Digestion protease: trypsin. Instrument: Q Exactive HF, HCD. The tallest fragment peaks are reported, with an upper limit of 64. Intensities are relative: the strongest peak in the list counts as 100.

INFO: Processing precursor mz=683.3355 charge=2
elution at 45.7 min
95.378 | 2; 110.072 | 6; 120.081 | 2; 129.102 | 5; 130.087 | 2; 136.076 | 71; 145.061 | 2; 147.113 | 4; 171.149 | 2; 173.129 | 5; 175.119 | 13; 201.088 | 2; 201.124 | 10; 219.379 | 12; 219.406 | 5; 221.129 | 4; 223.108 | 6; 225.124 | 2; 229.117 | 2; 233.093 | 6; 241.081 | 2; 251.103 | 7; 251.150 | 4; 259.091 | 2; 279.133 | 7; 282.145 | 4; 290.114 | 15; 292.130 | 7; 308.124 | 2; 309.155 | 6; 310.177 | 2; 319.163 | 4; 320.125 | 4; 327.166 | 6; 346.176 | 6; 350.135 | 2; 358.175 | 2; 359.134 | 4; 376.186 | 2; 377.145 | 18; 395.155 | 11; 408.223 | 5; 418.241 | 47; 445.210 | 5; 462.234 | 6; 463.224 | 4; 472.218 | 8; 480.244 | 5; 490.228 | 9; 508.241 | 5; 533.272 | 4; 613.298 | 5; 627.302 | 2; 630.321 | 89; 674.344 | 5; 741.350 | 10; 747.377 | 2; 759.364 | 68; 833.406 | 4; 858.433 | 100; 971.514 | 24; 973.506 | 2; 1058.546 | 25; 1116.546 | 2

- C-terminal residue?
  Arginine (R).

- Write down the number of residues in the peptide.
  The peptide is 13 residues long.

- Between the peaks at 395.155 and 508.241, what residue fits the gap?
  The interval measures 113.086 and matches leucine or isoleucine (L/I), residue mass 113.084.

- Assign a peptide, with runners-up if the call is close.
  GSYSLVEPDGSVR
Certainty: almost certain, 99%

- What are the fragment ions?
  {"y1": 175.119, "y4": 418.241, "y5": 533.272, "y6": 630.321, "y7": 759.364, "y8": 858.433, "y9": 971.514, "y10": 1058.546, "b2": 145.061, "b3": 308.124, "b4": 395.155, "b5": 508.241, "b8": 833.406, "y6-NH3": 613.298, "y7-H2O": 741.350, "b3-H2O": 290.114, "b4-H2O": 377.145, "b5-H2O": 490.228, "a5": 480.244, "int SL-CO": 173.129, "int SL": 201.124, "int SY-CO": 223.108, "int VE": 229.117, "int SY-H2O": 233.093, "int SY": 251.103, "imm. Y": 136.076}

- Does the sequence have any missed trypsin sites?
  Missed cleavages: none.